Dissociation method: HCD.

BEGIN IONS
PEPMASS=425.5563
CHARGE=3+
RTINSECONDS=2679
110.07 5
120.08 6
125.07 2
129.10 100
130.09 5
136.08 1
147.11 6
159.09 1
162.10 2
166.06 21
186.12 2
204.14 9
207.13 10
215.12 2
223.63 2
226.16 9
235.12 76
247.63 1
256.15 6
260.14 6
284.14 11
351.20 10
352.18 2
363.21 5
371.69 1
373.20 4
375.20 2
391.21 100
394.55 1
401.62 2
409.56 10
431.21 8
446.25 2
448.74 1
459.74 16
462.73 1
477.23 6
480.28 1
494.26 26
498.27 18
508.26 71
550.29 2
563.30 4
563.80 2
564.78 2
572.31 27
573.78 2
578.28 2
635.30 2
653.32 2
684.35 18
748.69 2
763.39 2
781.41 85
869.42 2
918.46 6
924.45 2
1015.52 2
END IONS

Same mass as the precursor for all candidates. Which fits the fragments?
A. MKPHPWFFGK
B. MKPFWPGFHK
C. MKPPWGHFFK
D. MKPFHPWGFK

A fits best.

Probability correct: 0.99
Assignments:
H immonium 110.07
F immonium 120.08
y1-H2O 129.10
y1-NH3 130.09
y1 147.11
W immonium 159.09
y2-H2O 186.12
y2 204.14
internal-PH-CO 207.13
internal-KP 226.16
internal-PH 235.12
b4^2+ 247.63
internal-PW-CO 256.15
b2 260.14
internal-PW 284.14
y3 351.20
internal-KPH 363.21
y6^2+ 391.21
internal-PWF 431.21
y7^2+ 459.74
b7^2+ 462.73
b4-NH3 477.23
b4 494.26
y4 498.27
y8^2+ 508.26
y9-NH3^2+ 563.80
b9^2+ 564.78
y9^2+ 572.31
internal-PWFF 578.28
internal-PWFFG 635.30
y5 684.35
y6 781.41
y7 918.46
y8 1015.52